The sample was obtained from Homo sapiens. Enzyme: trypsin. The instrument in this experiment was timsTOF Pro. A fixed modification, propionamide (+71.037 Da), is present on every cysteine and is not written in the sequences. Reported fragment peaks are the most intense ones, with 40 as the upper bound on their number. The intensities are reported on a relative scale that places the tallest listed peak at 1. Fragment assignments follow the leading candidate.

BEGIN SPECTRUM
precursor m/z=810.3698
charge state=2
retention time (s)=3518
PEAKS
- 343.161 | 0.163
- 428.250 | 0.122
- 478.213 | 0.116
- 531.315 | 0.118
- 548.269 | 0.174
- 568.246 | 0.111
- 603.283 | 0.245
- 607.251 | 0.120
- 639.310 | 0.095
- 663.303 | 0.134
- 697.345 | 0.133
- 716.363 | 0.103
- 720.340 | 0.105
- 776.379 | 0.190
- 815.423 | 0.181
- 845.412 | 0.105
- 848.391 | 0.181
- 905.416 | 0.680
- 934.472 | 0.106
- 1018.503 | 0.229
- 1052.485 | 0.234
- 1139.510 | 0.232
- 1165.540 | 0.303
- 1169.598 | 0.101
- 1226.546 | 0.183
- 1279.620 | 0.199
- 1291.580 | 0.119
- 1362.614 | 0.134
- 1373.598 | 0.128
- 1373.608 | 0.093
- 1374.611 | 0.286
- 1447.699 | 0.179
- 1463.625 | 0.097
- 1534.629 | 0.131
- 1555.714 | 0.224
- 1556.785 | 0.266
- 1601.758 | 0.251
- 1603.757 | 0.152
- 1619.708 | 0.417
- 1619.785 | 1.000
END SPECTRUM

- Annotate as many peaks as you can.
  478.213: y3 +ECR
607.251: y4 +E
720.340: y5 +I
848.391: y6 +Q
905.416: y7 +G
1052.485: y8 +F
1139.510: y9 +S
1226.546: y10 +S
1373.608: y11 +F
568.246: b5

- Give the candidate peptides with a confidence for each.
  VM(ox)FSSFGQIEECR - 0.99